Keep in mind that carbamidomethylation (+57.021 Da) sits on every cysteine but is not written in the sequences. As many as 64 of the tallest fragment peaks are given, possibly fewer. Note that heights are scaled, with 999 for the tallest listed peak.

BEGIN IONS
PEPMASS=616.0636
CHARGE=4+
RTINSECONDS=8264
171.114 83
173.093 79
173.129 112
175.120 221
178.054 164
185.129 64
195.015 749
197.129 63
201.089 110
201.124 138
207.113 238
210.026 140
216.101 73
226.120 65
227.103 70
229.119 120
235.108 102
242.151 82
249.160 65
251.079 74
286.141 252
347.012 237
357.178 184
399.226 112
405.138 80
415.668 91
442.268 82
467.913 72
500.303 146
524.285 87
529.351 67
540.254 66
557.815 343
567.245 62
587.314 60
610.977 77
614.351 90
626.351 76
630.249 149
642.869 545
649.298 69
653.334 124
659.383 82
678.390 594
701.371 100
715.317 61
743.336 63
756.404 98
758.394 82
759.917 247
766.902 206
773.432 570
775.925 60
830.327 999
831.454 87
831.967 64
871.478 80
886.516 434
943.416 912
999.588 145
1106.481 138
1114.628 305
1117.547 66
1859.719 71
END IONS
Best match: AEERNDDLYAGIDLINNKLER (firm, 99%)
Mods: none; Molecular formula: C104H169N31O38; Theoretical neutral mass: 2460.2245 Da; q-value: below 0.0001; From protein: Ribosome hibernation promotion factor (hpf, Q99VM3); Taxon: Staphylococcus aureus; Order taken from the database: A1-E2, E3-D7, N17-E20
Labelled peaks: 175.120 y1, 659.383 y5, 773.432 y6, 886.516 y7, 999.588 y8, 500.303 y8++, 1114.628 y9, 557.815 y9++, 614.351 y10++, 642.869 y11++, 678.390 y12++, 759.917 y13++, 201.089 b2, 830.327 b7, 415.668 b7++, 943.416 b8, 1106.481 b9, 756.404 y6-NH3, 235.108 b4-NH3++, 173.093 a2, 171.114 internal GI, 201.124 internal DL-CO, 229.119 internal DL, 242.151 internal AGI, 286.141 internal GID, 357.178 internal AGID, 399.226 internal GIDL

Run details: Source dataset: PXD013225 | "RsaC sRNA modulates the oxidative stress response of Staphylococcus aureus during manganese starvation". Source organism: Staphylococcus aureus. The sample: material: cytoplasmic proteins; method: label-free nanoLC-MS/MS. The proteins were cleaved with trypsin.